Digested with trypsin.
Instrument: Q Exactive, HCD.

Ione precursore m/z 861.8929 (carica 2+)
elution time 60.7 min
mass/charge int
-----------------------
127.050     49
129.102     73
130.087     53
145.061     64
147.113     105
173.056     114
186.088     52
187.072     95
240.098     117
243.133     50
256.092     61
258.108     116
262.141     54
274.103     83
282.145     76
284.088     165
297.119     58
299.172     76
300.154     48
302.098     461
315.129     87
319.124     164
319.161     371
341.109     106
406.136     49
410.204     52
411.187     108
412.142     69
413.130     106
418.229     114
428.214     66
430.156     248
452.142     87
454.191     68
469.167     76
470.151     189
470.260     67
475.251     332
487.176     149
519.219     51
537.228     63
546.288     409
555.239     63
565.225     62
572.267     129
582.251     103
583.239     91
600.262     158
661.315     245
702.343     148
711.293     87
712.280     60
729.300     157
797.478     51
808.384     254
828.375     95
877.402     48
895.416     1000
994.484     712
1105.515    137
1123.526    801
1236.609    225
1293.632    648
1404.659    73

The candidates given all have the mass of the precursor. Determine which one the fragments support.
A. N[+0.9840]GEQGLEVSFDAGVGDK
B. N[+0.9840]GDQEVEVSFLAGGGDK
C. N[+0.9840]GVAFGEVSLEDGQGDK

(A)
Count the b and y ions that match: 20 for A, 4 for B and 4 for C.

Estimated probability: 0.95
Peak annotations: {"y1-18": 129.10, "y1-17": 130.09, "a2": 145.06, "y1": 147.11, "b2": 173.06, "QG internal": 186.09, "GE internal": 187.07, "EQ-18 internal": 240.10, "LE internal": 243.13, "EQ internal": 258.11, "y2": 262.14, "a3": 274.10, "GLE-18 internal": 282.15, "b3-18": 284.09, "GEQ-18 internal": 297.12, "QGL internal": 299.17, "GLE internal": 300.15, "b3": 302.10, "GEQ internal": 315.13, "y3": 319.16, "b4-18": 412.14, "b4-17": 413.13, "y4": 418.23, "EQGL internal": 428.21, "b4": 430.16, "b5-18": 469.17, "b5-17": 470.15, "y5": 475.25, "b5": 487.18, "y6": 546.29, "a6": 572.27, "b6-18": 582.25, "b6-17": 583.24, "b6": 600.26, "y7": 661.32, "y14-18^2": 702.34, "b7-18": 711.29, "b7-17": 712.28, "b7": 729.30, "y8": 808.38, "b8": 828.38, "y9-18": 877.40, "y9": 895.42, "y10": 994.48, "y11-18": 1105.52, "y11": 1123.53, "y12": 1236.61, "y13": 1293.63, "y14-17": 1404.66}